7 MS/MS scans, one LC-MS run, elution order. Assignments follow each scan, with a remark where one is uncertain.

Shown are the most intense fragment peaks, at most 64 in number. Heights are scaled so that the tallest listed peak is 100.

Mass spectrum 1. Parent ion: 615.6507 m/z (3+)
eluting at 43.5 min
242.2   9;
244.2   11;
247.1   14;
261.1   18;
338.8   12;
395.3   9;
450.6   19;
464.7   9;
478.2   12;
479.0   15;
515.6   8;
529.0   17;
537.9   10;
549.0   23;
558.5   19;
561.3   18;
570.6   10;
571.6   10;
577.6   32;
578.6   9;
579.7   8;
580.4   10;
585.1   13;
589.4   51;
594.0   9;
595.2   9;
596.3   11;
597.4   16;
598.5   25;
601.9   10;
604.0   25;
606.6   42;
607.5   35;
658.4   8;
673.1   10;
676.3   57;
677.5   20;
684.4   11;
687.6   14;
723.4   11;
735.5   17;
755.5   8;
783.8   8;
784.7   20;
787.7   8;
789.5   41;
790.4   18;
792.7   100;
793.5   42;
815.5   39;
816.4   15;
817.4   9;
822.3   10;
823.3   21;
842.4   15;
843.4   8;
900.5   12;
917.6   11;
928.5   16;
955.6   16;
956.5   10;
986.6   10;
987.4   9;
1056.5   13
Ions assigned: 261.1 y2, 561.3 y5, 676.3 y6, 789.5 y7, 395.3 y7++, 917.6 y8, 673.1 y12++, 822.3 y15++, 577.6 y16+++, 815.5 b8, 928.5 b9, 1056.5 b10, 529.0 b10++, 735.5 b14++, 244.2 y2-NH3, 658.4 y6-H2O, 900.5 y8-NH3 or a9, 677.5 y6 iso1, 790.4 y7 iso1, 816.4 b8 iso1
Sequence: DSGLKADQIQIN(+0.98)GKDNK (prob. 98%)
Calculated mass: 1843.9276 Da; Matched intensity: 34%; Bond coverage: 10 of 16; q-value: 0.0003

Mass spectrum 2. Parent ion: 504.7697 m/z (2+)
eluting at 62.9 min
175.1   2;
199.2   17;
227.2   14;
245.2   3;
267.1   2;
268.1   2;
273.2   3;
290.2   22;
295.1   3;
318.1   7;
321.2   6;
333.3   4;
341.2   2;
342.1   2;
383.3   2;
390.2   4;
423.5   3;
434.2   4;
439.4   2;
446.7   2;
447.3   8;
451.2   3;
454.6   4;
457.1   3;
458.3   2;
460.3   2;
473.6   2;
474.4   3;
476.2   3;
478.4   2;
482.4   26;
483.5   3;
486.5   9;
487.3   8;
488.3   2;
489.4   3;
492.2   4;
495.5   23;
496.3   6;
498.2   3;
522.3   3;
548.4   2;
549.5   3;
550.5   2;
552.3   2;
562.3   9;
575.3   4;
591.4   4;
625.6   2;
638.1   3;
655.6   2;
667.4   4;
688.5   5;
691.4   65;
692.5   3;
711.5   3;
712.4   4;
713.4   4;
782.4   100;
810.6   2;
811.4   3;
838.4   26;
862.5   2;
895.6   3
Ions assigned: 321.2 y3, 434.2 y4, 562.3 y5, 691.4 y6, 838.4 y7, 318.1 b2, 447.3 b3, 575.3 b4, 688.5 b5, 862.5 b7, 290.2 a2, 495.5 parent-H2O++, 692.5 y6 iso1
Sequence: (+57.02)-IFEQLSSK (prob. 70%)

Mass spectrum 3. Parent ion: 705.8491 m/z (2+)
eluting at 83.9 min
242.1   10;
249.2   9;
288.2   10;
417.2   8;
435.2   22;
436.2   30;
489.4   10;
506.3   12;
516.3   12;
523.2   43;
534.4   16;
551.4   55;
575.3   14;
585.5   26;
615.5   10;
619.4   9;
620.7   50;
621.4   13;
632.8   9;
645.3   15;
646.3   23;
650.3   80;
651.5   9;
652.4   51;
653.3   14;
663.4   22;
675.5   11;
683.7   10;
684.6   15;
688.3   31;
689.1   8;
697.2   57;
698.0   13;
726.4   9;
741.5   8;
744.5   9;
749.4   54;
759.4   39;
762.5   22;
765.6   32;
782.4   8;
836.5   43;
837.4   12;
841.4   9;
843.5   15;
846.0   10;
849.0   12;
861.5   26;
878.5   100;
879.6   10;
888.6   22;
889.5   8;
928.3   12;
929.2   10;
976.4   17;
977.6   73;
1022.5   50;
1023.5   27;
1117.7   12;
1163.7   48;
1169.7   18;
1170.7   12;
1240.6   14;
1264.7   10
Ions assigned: 523.2 y4, 652.4 y5, 765.6 y6, 836.5 y7, 1022.5 y9, 1169.7 y10, 585.5 y10++, 1240.6 y11, 620.7 y11++, 242.1 b3, 575.3 b6, 646.3 b7, 759.4 b8, 888.6 b9, 1117.7 b11, 1264.7 b12, 506.3 y4-NH3, 741.5 b8-H2O, 697.2 parent-H2O++, 653.3 y5 iso1, 837.4 y7 iso1, 889.5 b9 iso1, 1023.5 y9 iso1, 1170.7 y10 iso1
Sequence: AVAFGEALENN(+0.98)FK (prob. 60%); AVAFGEALEN(+0.98)NFK (prob. 35%)

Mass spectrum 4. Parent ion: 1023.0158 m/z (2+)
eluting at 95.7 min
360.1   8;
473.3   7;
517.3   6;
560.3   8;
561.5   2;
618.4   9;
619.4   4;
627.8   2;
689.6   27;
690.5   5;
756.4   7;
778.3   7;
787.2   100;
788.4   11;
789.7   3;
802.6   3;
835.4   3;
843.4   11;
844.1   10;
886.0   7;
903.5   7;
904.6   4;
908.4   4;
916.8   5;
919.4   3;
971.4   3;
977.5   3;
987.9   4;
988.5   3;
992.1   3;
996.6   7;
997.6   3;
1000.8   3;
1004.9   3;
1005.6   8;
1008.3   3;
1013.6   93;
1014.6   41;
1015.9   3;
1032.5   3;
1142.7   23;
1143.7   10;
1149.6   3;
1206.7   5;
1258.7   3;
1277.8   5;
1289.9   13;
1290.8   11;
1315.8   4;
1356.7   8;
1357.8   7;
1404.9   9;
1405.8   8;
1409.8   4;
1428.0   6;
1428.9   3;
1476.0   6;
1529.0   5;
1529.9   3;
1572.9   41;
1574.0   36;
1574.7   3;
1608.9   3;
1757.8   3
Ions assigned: 517.3 y4, 618.4 y5, 689.6 y6, 1013.6 y9, 1142.7 y10, 1289.9 y11, 1404.9 y12, 1476.0 y13, 1572.9 y14, 787.2 y14++, 843.4 y15++, 360.1 b3, 473.3 b4, 756.4 b7, 903.5 b8, 1032.5 b9, 1356.7 b12, 1529.0 b14, 1757.8 b16, 996.6 y9-NH3, 1409.8 b13-H2O, 619.4 y5 iso1, 690.5 y6 iso1, 904.6 b8 iso1, 997.6 y9-NH3 iso1, 1143.7 y10 iso1, 1290.8 y11 iso1, 1357.8 b12 iso1, 1405.8 y12 iso1, 1529.9 b14 iso1, 1574.0 y14 iso1
Sequence: TEELPADFQ(+0.98)PQVATTQLR (prob. 95%)
Calculated mass: 2044.0113 Da; Matched intensity: 73%; Bond coverage: 11 of 17; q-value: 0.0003

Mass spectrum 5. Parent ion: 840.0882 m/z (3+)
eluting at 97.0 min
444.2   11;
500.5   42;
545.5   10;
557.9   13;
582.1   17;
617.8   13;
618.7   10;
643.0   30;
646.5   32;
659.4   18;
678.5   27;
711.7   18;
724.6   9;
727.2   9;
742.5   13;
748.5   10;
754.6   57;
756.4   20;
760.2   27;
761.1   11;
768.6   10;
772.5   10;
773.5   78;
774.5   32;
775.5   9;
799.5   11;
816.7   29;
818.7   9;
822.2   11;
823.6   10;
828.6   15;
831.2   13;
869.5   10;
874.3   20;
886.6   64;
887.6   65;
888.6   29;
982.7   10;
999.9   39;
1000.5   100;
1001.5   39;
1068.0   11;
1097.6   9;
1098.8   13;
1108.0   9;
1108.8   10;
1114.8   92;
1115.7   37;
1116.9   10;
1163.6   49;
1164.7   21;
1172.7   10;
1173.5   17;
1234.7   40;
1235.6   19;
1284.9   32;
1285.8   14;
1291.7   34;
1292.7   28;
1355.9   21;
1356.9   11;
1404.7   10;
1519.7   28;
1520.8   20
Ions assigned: 545.5 y4, 659.4 y5, 773.5 y6, 886.6 y7, 999.9 y8, 500.5 y8++, 1114.8 y9, 557.9 y9++, 1284.9 y11, 643.0 y11++, 1355.9 y12, 678.5 y12++, 760.2 y13++, 816.7 y14++, 874.3 y15++, 711.7 y18+++, 754.6 y19+++, 772.5 b6, 887.6 b7, 1000.5 b8, 1163.6 b9, 1234.7 b10, 617.8 b10++, 1291.7 b11, 646.5 b11++, 1404.7 b12, 1519.7 b13, 1108.0 b19++, 1172.7 b20++, 982.7 y8-NH3, 444.2 y7++ or b7++, 869.5 b7-H2O or y7-NH3, 774.5 y6 iso1, 888.6 b7 iso1, 1001.5 b8 iso1, 1115.7 y9 iso1, 1164.7 b9 iso1, 1235.6 b10 iso1, 1285.8 y11 iso1, 1292.7 b11 iso1, 1356.9 y12 iso1, 1520.8 b13 iso1
Sequence: (+57.02)-AEERNDDLYAGIDLINNKLER (prob. 40%); AEERND(+57.02)DLYAGIDLINNKLER (prob. 10%); AEE(+57.02)RNDDLYAGIDLINNKLER (prob. 10%); AE(+57.02)ERNDDLYAGIDLINNKLER (prob. 5%)

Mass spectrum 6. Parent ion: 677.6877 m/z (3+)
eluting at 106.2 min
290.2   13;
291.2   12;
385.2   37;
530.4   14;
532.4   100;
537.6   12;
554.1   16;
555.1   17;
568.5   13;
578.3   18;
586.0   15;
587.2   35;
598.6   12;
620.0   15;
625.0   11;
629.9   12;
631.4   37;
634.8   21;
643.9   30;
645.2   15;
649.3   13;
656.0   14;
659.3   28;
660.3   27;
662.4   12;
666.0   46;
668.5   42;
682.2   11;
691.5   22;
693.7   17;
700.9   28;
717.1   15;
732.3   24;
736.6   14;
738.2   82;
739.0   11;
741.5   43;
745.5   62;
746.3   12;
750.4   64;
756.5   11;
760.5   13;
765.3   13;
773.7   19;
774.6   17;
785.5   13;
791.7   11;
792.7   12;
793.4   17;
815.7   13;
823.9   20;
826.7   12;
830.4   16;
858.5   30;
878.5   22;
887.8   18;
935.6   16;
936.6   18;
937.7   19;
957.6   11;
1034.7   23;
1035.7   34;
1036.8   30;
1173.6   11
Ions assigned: 385.2 y3, 532.4 y4, 631.4 y5, 745.5 y6, 858.5 y7, 957.6 y8, 830.4 y14++, 887.8 y15++, 1173.6 b10, 587.2 b10++, 643.9 b11++, 700.9 b12++, 750.4 b13++, 823.9 b14++, 578.3 b10-H2O++, 741.5 b13-H2O++, 634.8 b11-H2O++ or y16+++, 746.3 y6 iso1
Sequence: EKNDVQ(+0.98)ETEVINVFPIR (prob. 80%); EKN(+0.98)DVQETEVINVFPIR (prob. 5%)

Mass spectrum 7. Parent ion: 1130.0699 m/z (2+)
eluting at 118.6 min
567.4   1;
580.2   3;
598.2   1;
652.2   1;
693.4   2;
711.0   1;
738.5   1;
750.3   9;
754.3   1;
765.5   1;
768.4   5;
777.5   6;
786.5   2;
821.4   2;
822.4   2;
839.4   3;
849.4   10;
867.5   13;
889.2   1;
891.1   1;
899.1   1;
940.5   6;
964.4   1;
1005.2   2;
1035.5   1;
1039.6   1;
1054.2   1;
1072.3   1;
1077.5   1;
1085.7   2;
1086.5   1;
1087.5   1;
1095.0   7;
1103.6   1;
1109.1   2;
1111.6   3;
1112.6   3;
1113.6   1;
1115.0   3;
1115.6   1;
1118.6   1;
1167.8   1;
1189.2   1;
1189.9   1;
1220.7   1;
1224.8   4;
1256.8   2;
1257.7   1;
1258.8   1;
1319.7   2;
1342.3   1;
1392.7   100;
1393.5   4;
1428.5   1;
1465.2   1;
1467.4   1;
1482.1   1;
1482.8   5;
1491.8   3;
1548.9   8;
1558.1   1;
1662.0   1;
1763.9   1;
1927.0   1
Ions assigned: 567.4 y4, 777.5 y6, 940.5 y7, 1039.6 y8, 1224.8 y10, 1392.7 y12, 1491.8 y13, 1548.9 y14, 768.4 b7, 867.5 b8, 1319.7 b13, 1482.8 b14, 580.2 b5-H2O, 693.4 b6-H2O, 750.3 b7-H2O, 849.4 b8-H2O, 839.4 a8
Sequence: SYFEALGVPAGQVYPIAYE(+57.02)K (prob. 60%); SYFEALGVPAGQVYPIAYEK(+57.02) (prob. 15%)

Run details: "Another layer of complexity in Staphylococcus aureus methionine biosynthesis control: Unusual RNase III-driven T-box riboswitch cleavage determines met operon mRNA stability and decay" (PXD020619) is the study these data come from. Sample: Staphylococcus aureus subsp. aureus str. Newman. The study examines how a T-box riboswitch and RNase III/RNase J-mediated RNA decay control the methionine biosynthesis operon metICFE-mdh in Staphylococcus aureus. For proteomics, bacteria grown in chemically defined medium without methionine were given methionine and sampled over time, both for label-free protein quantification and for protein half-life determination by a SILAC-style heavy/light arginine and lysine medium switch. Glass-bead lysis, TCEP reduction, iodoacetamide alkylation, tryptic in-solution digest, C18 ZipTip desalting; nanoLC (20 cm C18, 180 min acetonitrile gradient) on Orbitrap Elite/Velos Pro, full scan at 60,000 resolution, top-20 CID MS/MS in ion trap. Recorded for this sample: strain: Newman; material: cells; medium: chemically defined medium without methionine; treatment: methionine addition after methionine deprivation; dose: 10 mM methionine; time: 240 min after methionine addition; method: Orbitrap Elite, label-free. The digest was prepared with trypsin. Fragmentation | CID. Fragment tolerance: 0.5 m/z.